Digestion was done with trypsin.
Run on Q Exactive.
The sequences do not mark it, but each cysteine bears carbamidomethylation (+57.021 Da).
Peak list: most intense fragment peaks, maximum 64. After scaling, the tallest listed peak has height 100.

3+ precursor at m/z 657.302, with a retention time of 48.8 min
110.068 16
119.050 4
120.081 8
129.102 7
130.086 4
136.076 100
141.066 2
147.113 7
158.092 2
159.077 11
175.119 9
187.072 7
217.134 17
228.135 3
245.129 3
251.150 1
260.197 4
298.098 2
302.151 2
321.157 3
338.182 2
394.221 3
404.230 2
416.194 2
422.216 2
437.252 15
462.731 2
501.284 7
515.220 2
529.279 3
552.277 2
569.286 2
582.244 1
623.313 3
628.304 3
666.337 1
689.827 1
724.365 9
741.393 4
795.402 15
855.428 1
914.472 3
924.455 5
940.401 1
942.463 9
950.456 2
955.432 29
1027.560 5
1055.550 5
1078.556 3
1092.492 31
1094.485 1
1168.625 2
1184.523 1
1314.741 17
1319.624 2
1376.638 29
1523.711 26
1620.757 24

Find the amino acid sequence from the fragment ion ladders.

The precursor at m/z 657.302, charge 3+, has a neutral mass of 1968.884 Da.

Reading the y ions from the C-terminus, with water plus a proton (19.018) as the start:
y1 175.119: +156.101 = R
y2 338.182: +163.063 = Y
y3 437.252: +99.070 = V
y4 552.277: +115.025 = D
y5 623.313: +71.036 = A
y6 724.365: +101.052 = T
y7 795.402: +71.037 = A
y8 955.432: +160.030 = C(+57.02)
y9 1092.492: +137.060 = H
y 1319.624: +227.132 = a gap consistent with A + R, or L/I + N, or Q + V
y 1376.638: +57.014 = G
y 1523.711: +147.073 = F
y 1620.757: +97.046 = P
From the end of the y ladder to the whole peptide (MH+): 349.13 = a gap consistent with W + Y

Reading, N- to C-terminus: [349.13]PFG[227.132]HCATADVYR (unresolved stretches are given as masses).

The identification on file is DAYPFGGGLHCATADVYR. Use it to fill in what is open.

DAY weighs 349.127, for the gap of 349.13.
GGL weighs 227.127, for the gap of 227.132.
The whole peptide comes to 1968.879 Da, against 1968.884 measured.

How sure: 99%
Marked peaks:
Imm-Y 136.076
y9 1092.492
y13 1376.638
y8 955.432
y14 1523.711
y15 1620.757
internal PF-CO 217.134
y7 795.402
y3 437.252
a2 159.077
y1 175.119
y6 724.365
Imm-F 120.081
b2 187.072
y2-NH3 321.157
internal PFGGGL 529.279
internal PF 245.129
y5 623.313
internal GGL 228.135
y2 338.182
y12 1319.624
y4 552.277
internal PFGGG 416.194
internal HC 298.098
internal PFG 302.151
y1-NH3 158.092
internal LH 251.150
Probably mixed in: NREDLLNSILK, charge 2, m/z 657.87; its peaks: y1 147.113, y2 260.197, b4 515.220, b5 628.304, b6 741.393, b7 855.428, b8 942.463, b9 1055.550